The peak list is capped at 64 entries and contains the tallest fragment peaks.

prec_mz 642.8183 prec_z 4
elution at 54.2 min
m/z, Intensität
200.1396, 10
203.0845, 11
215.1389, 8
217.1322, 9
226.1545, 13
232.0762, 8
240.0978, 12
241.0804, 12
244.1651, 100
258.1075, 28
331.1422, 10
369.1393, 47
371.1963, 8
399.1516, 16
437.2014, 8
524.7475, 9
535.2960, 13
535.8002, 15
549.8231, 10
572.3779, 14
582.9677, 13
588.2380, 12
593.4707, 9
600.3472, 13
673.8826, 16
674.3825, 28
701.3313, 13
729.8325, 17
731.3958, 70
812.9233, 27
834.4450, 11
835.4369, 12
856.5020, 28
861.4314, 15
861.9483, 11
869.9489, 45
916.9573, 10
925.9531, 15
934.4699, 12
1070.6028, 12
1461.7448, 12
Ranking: {"AMQEQLENYDFTK[GG]FHSLKPK": 0.99}
Calculated monoisotopic mass: 2567.2479 Da
Error: -1.5 ppm
Explained intensity: 61%
Bonds covered: 13 of 19
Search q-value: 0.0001
Source protein: EH domain-containing protein 4 (Ehd4, Q9EQP2)
Taxon: Mus musculus
Order taken from the database: A1-M2, E4-Q5, F14-H15, S16-K18, P19-K20
Fragment annotation: {"244.17": "y2", "731.40": "y11++", "869.95": "y13++", "258.11": "QE internal", "856.50": "y7", "812.92": "y12++", "673.88": "y10++", "925.95": "y14-NH3++", "861.43": "y13-NH3++", "572.38": "y5", "226.15": "y2-H2O", "701.33": "b6", "600.35": "y9++", "934.47": "y14++", "240.10": "QE-H2O internal", "588.24": "b5", "203.08": "b2", "549.82": "y8++", "331.14": "b3"}

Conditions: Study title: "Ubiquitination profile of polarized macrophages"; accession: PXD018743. The sample was prepared from Mus musculus. Proteins were digested with trypsin. MS instrument: Q Exactive | fragmentation: HCD.